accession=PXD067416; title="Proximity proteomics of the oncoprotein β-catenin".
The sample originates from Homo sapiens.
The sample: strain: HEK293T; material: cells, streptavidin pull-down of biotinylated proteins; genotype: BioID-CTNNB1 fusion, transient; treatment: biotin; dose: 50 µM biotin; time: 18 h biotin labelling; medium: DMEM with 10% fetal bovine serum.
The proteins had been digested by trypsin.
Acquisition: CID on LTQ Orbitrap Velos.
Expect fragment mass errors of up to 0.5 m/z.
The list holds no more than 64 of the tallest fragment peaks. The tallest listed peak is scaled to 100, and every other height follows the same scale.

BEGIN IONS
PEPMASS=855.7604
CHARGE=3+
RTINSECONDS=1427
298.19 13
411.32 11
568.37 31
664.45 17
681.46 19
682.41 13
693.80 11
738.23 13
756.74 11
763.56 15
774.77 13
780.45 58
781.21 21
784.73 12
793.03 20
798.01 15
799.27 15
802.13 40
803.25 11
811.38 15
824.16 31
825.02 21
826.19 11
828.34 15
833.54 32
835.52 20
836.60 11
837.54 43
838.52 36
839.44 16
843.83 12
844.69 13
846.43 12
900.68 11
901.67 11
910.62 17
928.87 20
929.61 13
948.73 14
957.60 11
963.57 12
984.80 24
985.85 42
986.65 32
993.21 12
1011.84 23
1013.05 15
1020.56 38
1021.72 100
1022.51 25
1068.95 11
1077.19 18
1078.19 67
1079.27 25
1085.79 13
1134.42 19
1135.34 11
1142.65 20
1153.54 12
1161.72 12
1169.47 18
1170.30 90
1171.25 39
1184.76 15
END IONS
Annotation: 963.57 = y9, 900.68 = y16++, 928.87 = y17++, 985.85 = y18++, 1021.72 = y19++, 1078.19 = y20++, 1134.42 = y21++, 1170.30 = y22++, 780.45 = y22+++, 298.19 = b3, 411.32 = b4, 738.23 = b14++, 802.13 = b15++, 993.21 = b19-H2O++, 664.45 = y6 or b13-H2O++, 681.46 = y19+++ or a7
Best candidate: LIALLANGEFHSGEQLGETLGMSR with a sodium ion in place of a proton (+21.982 Da); the site is not settled 0.90
From protein: Bifunctional ligase/repressor BirA (birA, P06709)
Location: 10-33
Species: Escherichia coli
Precursor neutral mass: 2564.259 Da